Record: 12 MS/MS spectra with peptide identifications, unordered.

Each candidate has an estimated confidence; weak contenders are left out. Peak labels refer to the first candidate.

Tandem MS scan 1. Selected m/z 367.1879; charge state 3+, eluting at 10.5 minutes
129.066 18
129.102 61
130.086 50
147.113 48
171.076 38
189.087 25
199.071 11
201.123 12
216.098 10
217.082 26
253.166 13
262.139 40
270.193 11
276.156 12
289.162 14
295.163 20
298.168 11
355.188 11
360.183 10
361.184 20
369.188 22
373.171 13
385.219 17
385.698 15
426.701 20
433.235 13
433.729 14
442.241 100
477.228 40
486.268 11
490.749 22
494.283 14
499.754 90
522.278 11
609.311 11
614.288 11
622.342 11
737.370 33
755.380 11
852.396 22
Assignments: {"147.113": "y1", "262.139": "y2", "477.228": "y4", "614.288": "y5", "385.698": "y6++", "442.241": "y7++", "295.163": "y7+++", "499.754": "y8++", "217.082": "b2", "486.268": "b4", "129.102": "y1-H2O", "130.086": "y1-NH3", "373.171": "y3-NH3", "433.235": "y7-H2O++", "433.729": "y7-NH3++", "490.749": "y8-H2O++", "199.071": "b2-H2O", "189.087": "a2", "361.184": "precursor-H2O+++", "216.098": "internal SQ", "270.193": "internal LR", "385.219": "internal DLR", "494.283": "internal LRHS", "522.278": "internal DLRH"}
Candidate peptides: {"TDLRHSQDK": "confident"}
Mods: none; Calculated mass: 1098.5418 Da; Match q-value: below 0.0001; Order taken from the database: S6-Q7

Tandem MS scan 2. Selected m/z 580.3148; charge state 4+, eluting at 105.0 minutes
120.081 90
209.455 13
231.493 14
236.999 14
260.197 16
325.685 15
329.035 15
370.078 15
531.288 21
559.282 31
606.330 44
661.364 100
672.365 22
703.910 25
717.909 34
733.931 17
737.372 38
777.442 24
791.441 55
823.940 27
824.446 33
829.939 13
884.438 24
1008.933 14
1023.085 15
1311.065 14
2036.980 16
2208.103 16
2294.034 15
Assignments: {"260.197": "y2", "606.330": "y5", "737.372": "y6", "884.438": "y7", "823.940": "y14++", "559.282": "b5", "672.365": "b6", "661.364": "b12++", "717.909": "b13++", "791.441": "b14++", "531.288": "a5", "120.081": "immonium F", "824.446": "y14++ isotope"}
Candidate peptides: {"VSRSELPGRPLELFMC(cam)SVLK": "fairly confident"}
Mods: carbamidomethylation on C16; Calculated mass: 2317.2286 Da; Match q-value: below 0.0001; Order taken from the database: V1-E5, P7-E12, C16-V18, L19-K20

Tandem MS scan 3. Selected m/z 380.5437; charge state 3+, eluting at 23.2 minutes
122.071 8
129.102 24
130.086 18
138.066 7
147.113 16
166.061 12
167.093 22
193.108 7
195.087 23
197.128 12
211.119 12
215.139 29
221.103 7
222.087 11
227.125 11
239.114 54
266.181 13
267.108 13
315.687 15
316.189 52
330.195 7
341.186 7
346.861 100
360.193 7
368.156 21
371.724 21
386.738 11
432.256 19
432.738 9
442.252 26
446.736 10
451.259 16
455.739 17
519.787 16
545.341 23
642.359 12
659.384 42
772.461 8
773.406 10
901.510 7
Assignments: {"147.113": "y1", "432.256": "y3", "545.341": "y4", "659.384": "y5", "330.195": "y5++", "772.461": "y6", "386.738": "y6++", "901.510": "y7", "451.259": "y7++", "519.787": "y8++", "346.861": "y8+++", "239.114": "b2", "368.156": "b3", "432.738": "b7++", "129.102": "y1-H2O", "130.086": "y1-NH3", "642.359": "y5-NH3", "442.252": "y7-H2O++", "221.103": "b2-H2O", "211.119": "a2", "267.108": "internal HE"}
Candidate peptides: {"THEINLREK": "confident"}
Mods: none; Calculated mass: 1138.6095 Da; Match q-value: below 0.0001; Order taken from the database: none

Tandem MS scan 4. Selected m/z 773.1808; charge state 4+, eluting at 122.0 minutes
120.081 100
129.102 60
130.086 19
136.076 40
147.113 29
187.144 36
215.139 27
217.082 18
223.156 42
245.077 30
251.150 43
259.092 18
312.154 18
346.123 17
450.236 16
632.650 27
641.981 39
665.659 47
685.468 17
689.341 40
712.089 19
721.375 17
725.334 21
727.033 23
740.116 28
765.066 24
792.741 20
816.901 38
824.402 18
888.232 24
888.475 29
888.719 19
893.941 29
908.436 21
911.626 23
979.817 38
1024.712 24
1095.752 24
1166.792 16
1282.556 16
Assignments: {"147.113": "y1", "187.144": "y3++", "911.626": "y8", "1024.712": "y9", "1095.752": "y10", "1166.792": "y11", "251.150": "b2", "816.901": "b13++", "893.941": "b15++", "641.981": "b16+++", "665.659": "b17+++", "689.341": "b18+++", "727.033": "b19+++", "129.102": "y1-H2O", "130.086": "y1-NH3", "223.156": "a2", "215.139": "internal IT", "120.081": "immonium F", "136.076": "immonium Y"}
Candidate peptides: {"HLLAEC(cam)FYNRNITPGHAAIILALQILK": "fairly confident"}
Mods: carbamidomethylation on C6; Calculated mass: 3088.7008 Da; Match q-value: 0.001; Order taken from the database: H1-L2, L3-T13, P14-G15, I20-Q24

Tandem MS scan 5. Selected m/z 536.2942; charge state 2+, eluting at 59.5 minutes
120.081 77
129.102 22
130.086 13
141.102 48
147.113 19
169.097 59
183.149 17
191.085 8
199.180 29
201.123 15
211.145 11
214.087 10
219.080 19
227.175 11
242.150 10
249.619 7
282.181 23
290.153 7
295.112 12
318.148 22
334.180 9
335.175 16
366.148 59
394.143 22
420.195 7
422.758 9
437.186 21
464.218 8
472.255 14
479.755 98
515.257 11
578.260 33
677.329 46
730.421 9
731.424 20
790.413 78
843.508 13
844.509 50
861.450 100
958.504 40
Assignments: {"147.113": "y1", "335.175": "y3", "464.218": "y4", "578.260": "y5", "677.329": "y6", "790.413": "y7", "861.450": "y8", "958.504": "y9", "479.755": "y9++", "211.145": "b2", "282.181": "b3", "129.102": "y1-H2O", "130.086": "y1-NH3", "318.148": "y3-NH3", "183.149": "a2", "141.102": "internal PA-CO", "169.097": "internal PA"}
Candidate peptides: {"IPALVNEGMK": "fairly confident"}
Mods: none; Calculated mass: 1070.5794 Da; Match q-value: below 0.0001; Order taken from the database: G8-M9

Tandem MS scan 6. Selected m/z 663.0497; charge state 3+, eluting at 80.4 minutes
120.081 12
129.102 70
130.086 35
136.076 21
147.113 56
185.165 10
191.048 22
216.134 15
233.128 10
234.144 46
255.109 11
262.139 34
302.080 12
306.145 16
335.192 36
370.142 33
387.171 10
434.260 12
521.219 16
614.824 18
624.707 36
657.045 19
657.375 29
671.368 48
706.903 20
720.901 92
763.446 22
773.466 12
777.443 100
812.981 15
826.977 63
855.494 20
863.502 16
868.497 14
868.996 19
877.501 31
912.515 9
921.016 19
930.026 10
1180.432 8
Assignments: {"147.113": "y1", "234.144": "y2", "335.192": "y3", "434.260": "y4", "624.707": "y16+++", "614.824": "b10++", "671.368": "b11++", "720.901": "b12++", "777.443": "b13++", "826.977": "b14++", "877.501": "b15++", "921.016": "b16++", "129.102": "y1-H2O", "130.086": "y1-NH3", "216.134": "y2-H2O", "255.109": "b2-NH3", "868.497": "b15-H2O++", "657.045": "precursor-H2O+++", "657.375": "precursor-NH3+++", "136.076": "immonium Y", "868.996": "b15-H2O++ isotope"}
Candidate peptides: {"DRVVPERYVNLVIVTSK": "fairly confident"}
Mods: none; Calculated mass: 1986.1262 Da; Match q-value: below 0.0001; Order taken from the database: R2-N10

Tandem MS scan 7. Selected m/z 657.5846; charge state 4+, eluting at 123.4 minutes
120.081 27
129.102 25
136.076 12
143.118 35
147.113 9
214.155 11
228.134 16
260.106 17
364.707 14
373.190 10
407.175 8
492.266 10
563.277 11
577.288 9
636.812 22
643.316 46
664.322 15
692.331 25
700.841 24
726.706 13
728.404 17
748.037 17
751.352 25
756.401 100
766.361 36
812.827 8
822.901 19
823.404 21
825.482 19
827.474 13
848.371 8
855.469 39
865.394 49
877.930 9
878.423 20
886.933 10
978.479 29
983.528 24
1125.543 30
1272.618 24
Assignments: {"147.113": "y1", "577.288": "y5", "664.322": "y6", "751.352": "y7", "865.394": "y8", "978.479": "y9", "1125.543": "y10", "563.277": "y10++", "1272.618": "y11", "636.812": "y11++", "700.841": "y12++", "766.361": "y13++", "822.901": "y14++", "886.933": "y15++", "643.316": "b6", "756.401": "b7", "855.469": "b8", "983.528": "b9", "492.266": "b9++", "129.102": "y1-H2O", "848.371": "y8-NH3", "692.331": "y12-NH3++", "877.930": "y15-H2O++", "878.423": "y15-NH3++", "728.404": "a7", "827.474": "a8", "228.134": "internal VQ", "260.106": "internal MQ", "373.190": "internal QLM", "407.175": "internal MQF", "120.081": "immonium F", "823.404": "y14++ isotope"}
Candidate peptides: {"TNREAALVQLMQFFINSSGC(cam)RGK": "confident"}
Mods: carbamidomethylation on C20; Calculated mass: 2626.3108 Da; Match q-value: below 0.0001; Order taken from the database: T1-A6, G19-G22

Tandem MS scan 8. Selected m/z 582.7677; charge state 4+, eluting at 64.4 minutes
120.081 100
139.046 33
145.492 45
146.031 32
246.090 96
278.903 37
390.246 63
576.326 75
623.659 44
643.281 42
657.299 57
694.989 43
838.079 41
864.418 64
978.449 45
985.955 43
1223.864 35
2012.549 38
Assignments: {"390.246": "y3", "576.326": "y4", "864.418": "y6", "657.299": "y15+++", "694.989": "y16+++", "246.090": "b2", "120.081": "immonium F"}
Candidate peptides: {"MNIIDRDNSFEEC(cam)QWSRK": "fairly confident"}
Mods: carbamidomethylation on C13; Calculated mass: 2327.0423 Da; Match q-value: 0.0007; Order taken from the database: M1-N2, I4-E12, C13-Q14, S16-K18

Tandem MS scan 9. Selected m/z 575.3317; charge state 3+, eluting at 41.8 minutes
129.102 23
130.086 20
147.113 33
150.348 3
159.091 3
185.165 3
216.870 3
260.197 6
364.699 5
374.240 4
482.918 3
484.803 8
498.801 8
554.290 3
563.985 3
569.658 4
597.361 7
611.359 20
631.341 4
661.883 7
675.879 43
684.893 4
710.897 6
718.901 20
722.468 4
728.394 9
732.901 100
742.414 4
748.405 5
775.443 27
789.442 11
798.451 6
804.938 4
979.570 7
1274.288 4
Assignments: {"147.113": "y1", "260.197": "y2", "374.240": "y3", "631.341": "y6", "728.394": "y7", "364.699": "y7++", "498.801": "b8++", "611.359": "b11++", "675.879": "b12++", "732.901": "b13++", "789.442": "b14++", "129.102": "y1-H2O", "130.086": "y1-NH3", "722.468": "b6-NH3", "979.570": "b8-NH3", "185.165": "a2", "569.658": "precursor-NH3+++"}
Candidate peptides: {"VIRTRLQEPGAENIK": "fairly confident"}
Mods: none; Calculated mass: 1722.9741 Da; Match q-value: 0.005; Order taken from the database: V1-E8, G10-A11

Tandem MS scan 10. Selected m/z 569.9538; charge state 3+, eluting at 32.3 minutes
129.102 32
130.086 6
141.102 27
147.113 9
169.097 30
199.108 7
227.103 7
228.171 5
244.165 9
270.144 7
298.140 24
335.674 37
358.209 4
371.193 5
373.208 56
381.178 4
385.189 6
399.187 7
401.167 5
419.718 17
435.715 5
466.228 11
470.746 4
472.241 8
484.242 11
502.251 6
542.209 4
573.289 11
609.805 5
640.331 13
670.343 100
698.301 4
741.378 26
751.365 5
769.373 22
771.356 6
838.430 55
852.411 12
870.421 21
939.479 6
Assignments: {"147.113": "y1", "373.208": "y3", "502.251": "y4", "573.289": "y5", "670.343": "y6", "335.674": "y6++", "741.378": "y7", "371.193": "y7++", "838.430": "y8", "419.718": "y8++", "939.479": "y9", "228.171": "b2", "472.241": "b4", "640.331": "b6", "769.373": "b7", "385.189": "b7++", "870.421": "b8", "435.715": "b8++", "484.242": "b9++", "129.102": "y1-H2O", "130.086": "y1-NH3", "609.805": "y12-H2O++", "751.365": "b7-H2O", "852.411": "b8-H2O", "141.102": "internal PA-CO", "169.097": "internal PA", "199.108": "internal TP", "227.103": "internal EP", "270.144": "internal TPA", "298.140": "internal EPA", "399.187": "internal PAET", "466.228": "internal PAPAE"}
Candidate peptides: {"VKDEPAETPAPAEPEK": "confident"}
Mods: none; Calculated mass: 1706.8363 Da; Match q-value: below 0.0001; Order taken from the database: V1-K2, D3-E4, P5-A6, P14-E15

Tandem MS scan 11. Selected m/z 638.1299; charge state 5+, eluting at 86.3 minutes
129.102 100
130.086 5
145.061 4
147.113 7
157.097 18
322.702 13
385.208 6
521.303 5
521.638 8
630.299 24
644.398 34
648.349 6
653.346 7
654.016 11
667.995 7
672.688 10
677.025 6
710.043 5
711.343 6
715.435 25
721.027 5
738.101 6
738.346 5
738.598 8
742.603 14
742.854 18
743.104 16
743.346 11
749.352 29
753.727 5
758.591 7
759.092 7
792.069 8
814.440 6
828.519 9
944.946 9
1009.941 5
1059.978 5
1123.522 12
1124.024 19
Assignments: {"147.113": "y1", "644.398": "y6", "322.702": "y6++", "715.435": "y7", "828.519": "y8", "944.946": "b17++", "630.299": "b17+++", "667.995": "b18+++", "1123.522": "b20++", "749.352": "b20+++", "129.102": "y1-H2O", "130.086": "y1-NH3", "385.208": "internal PSTV", "1124.024": "b20++ isotope"}
Candidate peptides: {"KVIDKPPDHSTHTGEMDLEDLIAPSTVIK": "fairly confident"}
Mods: none; Calculated mass: 3185.6278 Da; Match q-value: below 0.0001; Order taken from the database: K1-D17, E19-D20, P24-I28

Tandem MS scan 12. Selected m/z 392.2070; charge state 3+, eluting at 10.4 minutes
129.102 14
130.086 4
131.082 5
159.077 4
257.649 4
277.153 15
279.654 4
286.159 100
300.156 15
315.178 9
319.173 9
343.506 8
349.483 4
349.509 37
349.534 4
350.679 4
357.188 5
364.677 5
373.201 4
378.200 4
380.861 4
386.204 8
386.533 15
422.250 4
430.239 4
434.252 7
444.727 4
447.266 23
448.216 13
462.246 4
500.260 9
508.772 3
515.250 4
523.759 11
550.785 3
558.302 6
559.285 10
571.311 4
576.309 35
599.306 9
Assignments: {"447.266": "y4", "576.309": "y5", "357.188": "y6++", "508.772": "y8++", "373.201": "y9+++", "159.077": "b2", "315.178": "b3", "462.246": "b4", "599.306": "b5", "300.156": "b5++", "364.677": "b6++", "129.102": "y1-H2O", "130.086": "y1-NH3", "430.239": "y4-NH3", "558.302": "y5-H2O", "559.285": "y5-NH3", "279.654": "y5-H2O++", "500.260": "y8-NH3++", "550.785": "y9-NH3++", "131.082": "a2", "434.252": "a4", "571.311": "a5", "386.204": "precursor-H2O+++", "386.533": "precursor-NH3+++"}
Candidate peptides: {"GTRFHESRGK": "confident"}
Mods: none; Calculated mass: 1173.6003 Da; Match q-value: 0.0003; Order taken from the database: S7-K10

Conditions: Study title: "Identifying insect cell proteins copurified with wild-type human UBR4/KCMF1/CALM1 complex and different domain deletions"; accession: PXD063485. Sample from Trichoplusia ni. Conditions of this sample: strain: High Five cells; material: purified recombinant human UBR4/KCMF1/CALM1 complex with copurified insect proteins; extract: HisTrap affinity and size-exclusion purification. The protease here was trypsin. Acquisition details: instrument Orbitrap Exploris 480, fragmentation HCD.